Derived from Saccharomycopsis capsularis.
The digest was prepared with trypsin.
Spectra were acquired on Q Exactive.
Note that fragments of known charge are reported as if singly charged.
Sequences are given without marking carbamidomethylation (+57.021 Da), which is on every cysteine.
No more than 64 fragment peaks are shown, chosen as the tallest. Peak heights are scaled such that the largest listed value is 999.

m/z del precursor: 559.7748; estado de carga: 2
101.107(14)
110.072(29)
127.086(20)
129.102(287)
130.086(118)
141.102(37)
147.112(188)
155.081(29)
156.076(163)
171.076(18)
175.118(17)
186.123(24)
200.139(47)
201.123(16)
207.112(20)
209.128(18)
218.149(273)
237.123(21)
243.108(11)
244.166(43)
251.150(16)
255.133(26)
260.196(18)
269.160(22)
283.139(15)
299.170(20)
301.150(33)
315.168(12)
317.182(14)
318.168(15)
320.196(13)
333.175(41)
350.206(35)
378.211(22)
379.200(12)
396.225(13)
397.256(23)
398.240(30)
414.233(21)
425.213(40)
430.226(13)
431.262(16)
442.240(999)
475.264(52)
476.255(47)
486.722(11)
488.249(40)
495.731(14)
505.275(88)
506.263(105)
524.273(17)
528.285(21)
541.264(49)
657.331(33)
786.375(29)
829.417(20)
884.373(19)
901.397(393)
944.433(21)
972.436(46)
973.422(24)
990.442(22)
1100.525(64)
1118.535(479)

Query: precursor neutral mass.
With 1.00728 as the proton mass, (m/z − 1.00728) × 2 = 1117.535 Da.

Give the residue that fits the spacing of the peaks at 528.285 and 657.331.
The residue mass of glutamate (E) is 129.043, which matches the gap of 129.046.

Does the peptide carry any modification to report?
No reportable modification.

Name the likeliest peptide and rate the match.
  KRNEEEDAK - very high, 99%

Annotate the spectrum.
101.11 (a1), 129.10 (y1-18), 130.09 (y1-17), 147.11 (y1), 200.14 (y2-18), 201.12 (y2-17), 218.15 (y2), 315.17 (y3-18), 333.18 (y3), 486.72 (b8^2+), 495.73 (y8^2+), 528.29 (b4), 657.33 (b5), 786.38 (b6), 884.37 (b7-17), 901.40 (b7), 972.44 (b8), 973.42 (y8-17), 990.44 (y8), 1118.54 (parent)

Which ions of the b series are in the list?
b4, b5, b6, b7 and b8.

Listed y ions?
y1, y2, y3 and y8.